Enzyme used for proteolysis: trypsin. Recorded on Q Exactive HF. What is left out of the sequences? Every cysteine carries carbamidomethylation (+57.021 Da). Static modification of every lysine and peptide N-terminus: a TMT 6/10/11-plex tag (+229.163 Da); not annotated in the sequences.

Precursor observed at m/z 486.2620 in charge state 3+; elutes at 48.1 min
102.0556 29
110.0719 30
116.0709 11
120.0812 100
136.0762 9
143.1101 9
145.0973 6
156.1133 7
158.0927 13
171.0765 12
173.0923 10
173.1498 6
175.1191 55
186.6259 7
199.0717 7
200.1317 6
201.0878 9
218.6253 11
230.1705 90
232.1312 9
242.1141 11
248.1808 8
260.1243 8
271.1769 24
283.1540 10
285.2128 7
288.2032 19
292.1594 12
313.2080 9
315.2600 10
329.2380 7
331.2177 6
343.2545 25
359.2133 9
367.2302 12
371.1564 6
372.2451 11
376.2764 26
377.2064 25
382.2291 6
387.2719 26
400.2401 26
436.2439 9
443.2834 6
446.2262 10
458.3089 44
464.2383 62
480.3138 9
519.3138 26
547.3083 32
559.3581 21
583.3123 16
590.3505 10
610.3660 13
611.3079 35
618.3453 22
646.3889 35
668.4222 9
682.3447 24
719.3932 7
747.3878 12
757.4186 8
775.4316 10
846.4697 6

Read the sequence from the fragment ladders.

The precursor appears at m/z 486.2620 with charge 3+; its neutral mass is 1455.764 Da.

y series (read from the C-terminus; start 19.018, water plus a proton):
y1 175.1191: +156.1013 = R
y2 288.2032: +113.0841 = L/I
y3 387.2719: +99.0687 = V
y4 458.3089: +71.0370 = A
y5 559.3581: +101.0492 = T
y6 646.3889: +87.0308 = S
y7 775.4316: +129.0427 = E
y8 846.4697: +71.0381 = A
What remains between the final y ion and the whole peptide (MH+)? 610.30 = residues not identified by this step

The b ladder begins at 1.007 (a proton) and is read from the N-terminus:
b1 377.2064: +376.1991 = M(+15.99) with the terminal +229.16
b2 464.2383: +87.0319 = S
b3 611.3079: +147.0696 = F
b4 682.3447: +71.0368 = A

This spectrum was matched to M(ox)SFAESTAVLR, which has a computed mass of 1455.759 Da. These steps cannot tell L from I.

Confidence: 99%
Fragment assignments: y1 (175.1191), y2 (288.2032), y3 (387.2719), y4 (458.3089), y5 (559.3581), y6 (646.3889), y7 (775.4316), y8 (846.4697), b1 (377.2064), b2 (464.2383), b3 (611.3079), b4 (682.3447), y1-NH3 (158.0927), y2-NH3 (271.1769), y7-H2O (757.4186), b2-CH4SO (400.2401), b2-H2O (446.2262), b3-CH4SO (547.3083), b4-CH4SO (618.3453), b5-CH4SO (747.3878), a2 (436.2439), a3 (583.3123), internal TA-CO (145.0973), internal TA (173.0923), internal AE (201.0878), internal STA-H2O (242.1141), internal STA (260.1243), Imm-E (102.0556), Imm-F (120.0812), cleaved tag (230.1705)